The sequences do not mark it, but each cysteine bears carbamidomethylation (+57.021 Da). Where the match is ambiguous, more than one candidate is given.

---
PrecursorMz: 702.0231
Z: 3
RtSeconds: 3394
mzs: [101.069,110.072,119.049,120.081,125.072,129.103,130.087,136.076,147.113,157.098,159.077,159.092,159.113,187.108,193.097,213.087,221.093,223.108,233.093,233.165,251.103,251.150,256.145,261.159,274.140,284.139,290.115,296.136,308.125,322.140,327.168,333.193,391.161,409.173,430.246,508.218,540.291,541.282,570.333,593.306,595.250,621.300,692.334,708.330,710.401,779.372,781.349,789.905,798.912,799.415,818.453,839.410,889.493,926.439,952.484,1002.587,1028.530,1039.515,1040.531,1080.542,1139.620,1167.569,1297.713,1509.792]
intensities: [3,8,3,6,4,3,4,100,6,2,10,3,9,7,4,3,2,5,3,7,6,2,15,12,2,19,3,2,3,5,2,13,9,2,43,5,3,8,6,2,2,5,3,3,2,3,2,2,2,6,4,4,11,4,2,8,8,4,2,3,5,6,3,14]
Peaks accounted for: y1 147.113, y2 333.193, y3 430.246, y6 818.453, y7 889.493, y8 1002.587, y11 1297.713, y13 1509.792, y14^2 798.912, b2 159.077, b3 322.140, b4 409.173, b7 692.334, y1-H2O 129.103, y1-NH3 130.087, y4-H2O 540.291, y4-NH3 541.282, y14-H2O^2 789.905, b4-H2O 391.161, b14-H2O^2 708.330, int SV-CO 159.113, int SV 187.108, int GY-CO 193.097, int PD 213.087, int GY 221.093, int YS-CO 223.108, int YS-H2O 233.093, int FL-CO 233.165, int YS 251.103, int HI 251.150, int PW-CO 256.145, int FL 261.159, int SVS 274.140, int PW 284.139, int GYS-H2O 290.115, int GTH 296.136, int GYS 308.125, int PDGTH 508.218, int PDGTHI 621.300, immonium H 110.072, immonium F 120.081, immonium Y 136.076, immonium W 159.092
Leading candidate: TGYSVSPDGTHIAFLQPWK - 99%
Mods: none | Formula: C98H142N24O28 | Monoisotopic mass: 2103.0425 Da | Precursor error: +2.3 ppm | Matched intensity: 84% | Bond coverage: 13 of 18 | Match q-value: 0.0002 | Protein: Peptidase S9 prolyl oligopeptidase active sitedomain-containing protein (TPE_2272, S6A4T1)

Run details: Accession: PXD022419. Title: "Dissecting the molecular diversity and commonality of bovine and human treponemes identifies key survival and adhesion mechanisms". Recorded for this sample: organism: Treponema pedis; material: cell pellet. The proteins underwent trypsin digestion. For these measurements the instrument was Q Exactive.